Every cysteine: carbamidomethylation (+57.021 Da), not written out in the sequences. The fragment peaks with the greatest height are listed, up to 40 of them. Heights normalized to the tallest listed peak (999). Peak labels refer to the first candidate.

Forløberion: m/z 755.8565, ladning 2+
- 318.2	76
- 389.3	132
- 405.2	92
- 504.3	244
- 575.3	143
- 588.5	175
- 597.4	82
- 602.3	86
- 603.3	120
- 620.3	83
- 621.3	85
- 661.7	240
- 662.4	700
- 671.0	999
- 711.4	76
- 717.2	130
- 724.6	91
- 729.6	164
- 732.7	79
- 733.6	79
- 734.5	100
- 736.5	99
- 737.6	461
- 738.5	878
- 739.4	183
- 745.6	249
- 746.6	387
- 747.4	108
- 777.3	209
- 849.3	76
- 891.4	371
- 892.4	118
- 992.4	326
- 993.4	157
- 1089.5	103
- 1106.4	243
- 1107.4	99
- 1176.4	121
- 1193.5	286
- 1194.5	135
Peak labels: y(3) (389.3); y(4) (504.3); y(5) (575.3); y(6) (662.4); y(7) (777.3); y(8) (891.4); y(9) (992.4); y(10) (1106.4); y(11) (1193.5); y(11)(2+) (597.4); y(12)(2+) (671.0); b(3) (318.2); b(4) (405.2); b(6) (620.3); b(8) (849.3); y(10)-NH3 (1089.5); y(11)-NH3 (1176.4); b(6)-H2O (602.3); b(6)-NH3 (603.3); b(7)-NH3 (717.2); prec-H2O(2+) (746.6); y(8) M+1 (892.4); y(9) M+1 (993.4); y(10) M+1 (1107.4); y(11) M+1 (1194.5)
Putative peptide: GIFSNTNDSADTLR, 99%
Precursor error: -5.0 ppm | Intensity explained: 64% | Bonds covered: 10 of 13 | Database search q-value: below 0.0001 | Observed mass: 1509.698 Da

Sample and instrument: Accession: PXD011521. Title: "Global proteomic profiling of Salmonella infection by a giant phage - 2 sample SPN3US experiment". Protease for the digest: trypsin. Spectra were acquired on LTQ Orbitrap Velos. Fragment masses are of low resolution, good to about 0.5 m/z.